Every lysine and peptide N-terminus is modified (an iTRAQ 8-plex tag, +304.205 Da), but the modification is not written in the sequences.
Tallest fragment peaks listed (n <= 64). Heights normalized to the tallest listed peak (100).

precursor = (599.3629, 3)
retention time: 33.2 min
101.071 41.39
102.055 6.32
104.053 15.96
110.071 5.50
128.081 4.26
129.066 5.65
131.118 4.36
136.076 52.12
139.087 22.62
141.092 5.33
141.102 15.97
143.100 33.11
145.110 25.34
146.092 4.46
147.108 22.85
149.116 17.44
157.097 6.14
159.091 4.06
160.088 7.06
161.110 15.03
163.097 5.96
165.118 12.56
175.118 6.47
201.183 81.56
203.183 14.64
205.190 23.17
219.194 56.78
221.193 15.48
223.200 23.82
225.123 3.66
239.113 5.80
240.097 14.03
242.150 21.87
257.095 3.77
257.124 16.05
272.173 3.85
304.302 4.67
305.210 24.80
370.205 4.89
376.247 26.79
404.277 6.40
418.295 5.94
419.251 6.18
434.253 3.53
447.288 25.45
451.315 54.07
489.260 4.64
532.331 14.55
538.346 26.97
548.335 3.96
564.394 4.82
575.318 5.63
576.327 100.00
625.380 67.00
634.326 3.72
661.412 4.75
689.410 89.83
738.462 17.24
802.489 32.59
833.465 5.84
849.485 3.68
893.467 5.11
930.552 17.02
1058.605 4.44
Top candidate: AAEILQQLSSK
Reliability: 99%
Formula: C65[13C]14H138N20[15N]2O24; Calculated monoisotopic mass: 1795.0665 Da; Explained intensity: 46%; Cleavages seen: 10 of 10; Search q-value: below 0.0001; Protein: Endophilin-A1-like (A0A3Q1GQP9); Protein positions: 229-239; Organism: Acanthochromis polyacanthus; Order taken from the database: none
Matched peaks: Q immonium at 101.071, E immonium at 102.055, intact tag at 305.210, int(LQQ) at 370.205, b1 at 376.247, b2 at 447.288, y1 at 451.315, y2 at 538.346, a3 at 548.335, b3 at 576.327, y3 at 625.380, a4 at 661.412, b4 at 689.410, y4 at 738.462, b5 at 802.489, y5-NH3 at 849.485, b6 at 930.552, b7 at 1058.605

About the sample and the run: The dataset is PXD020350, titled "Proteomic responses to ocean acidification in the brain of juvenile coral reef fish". Derived from Acanthochromis polyacanthus. Sample details: material: whole brain; time: juvenile, 5 weeks old; extract: protein, tryptic peptides, SCX fractionated; mixed channels: control and elevated CO2 (short-term, long-term, inter-generational) for sensitive and tolerant parental phenotypes. The protease here was trypsin. Acquisition was done on Q Exactive HF.